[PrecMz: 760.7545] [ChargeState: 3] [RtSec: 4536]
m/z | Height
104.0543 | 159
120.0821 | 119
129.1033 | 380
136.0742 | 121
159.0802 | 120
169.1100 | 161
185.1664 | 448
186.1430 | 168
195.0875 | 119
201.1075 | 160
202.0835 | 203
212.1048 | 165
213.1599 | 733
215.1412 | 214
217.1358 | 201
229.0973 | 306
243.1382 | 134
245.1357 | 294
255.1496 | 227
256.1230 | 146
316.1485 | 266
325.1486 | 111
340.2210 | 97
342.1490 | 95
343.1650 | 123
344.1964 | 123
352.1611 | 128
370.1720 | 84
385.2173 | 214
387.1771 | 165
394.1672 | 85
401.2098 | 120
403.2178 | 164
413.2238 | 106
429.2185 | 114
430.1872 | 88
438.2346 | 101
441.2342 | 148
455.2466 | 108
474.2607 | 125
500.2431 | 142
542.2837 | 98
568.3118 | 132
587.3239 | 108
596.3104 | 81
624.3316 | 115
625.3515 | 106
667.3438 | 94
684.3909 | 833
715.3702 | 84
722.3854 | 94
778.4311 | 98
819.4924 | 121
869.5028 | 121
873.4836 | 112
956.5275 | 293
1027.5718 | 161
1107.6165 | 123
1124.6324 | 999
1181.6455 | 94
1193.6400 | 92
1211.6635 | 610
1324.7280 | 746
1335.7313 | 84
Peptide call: VLMLASNNILSPASGKPLAMPR
How sure: 99%
PTMs: none; Chemical formula: C100H174N28O28S2; Calculated monoisotopic mass: 2279.2494 Da; Precursor mass error: -3.4 ppm; Explained intensity: 49%; Cleavages seen: 11 of 21; Species: Corynebacterium glutamicum; Order taken from the database: V1-L2, L4-I9, G15-K16, L18-A19, M20-R22
Fragment matches: 1124.6324 -> y11; 684.3909 -> y6; 1324.7280 -> b13; 213.1599 -> b2; 1211.6635 -> y12; 185.1664 -> a2; 956.5275 -> b9; 255.1496 -> y2-17; 202.0835 -> internal SN; 403.2178 -> y3; 1027.5718 -> y10; 104.0543 -> immonium M; 344.1964 -> b3; 1107.6165 -> y11-17; 869.5028 -> y8; 587.3239 -> y5; 413.2238 -> internal PLAM; 1193.6400 -> y12-18

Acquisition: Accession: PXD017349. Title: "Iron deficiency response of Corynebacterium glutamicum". Derived from Corynebacterium glutamicum ATCC 13032. Conditions of this sample: strain: ATCC 13032; genotype: wild type; material: cells; medium: glucose minimal medium; time: late exponential phase; treatment: regular iron; dose: 36 µM iron. Proteolysis was carried out with trypsin. Instrument = TripleTOF 6600.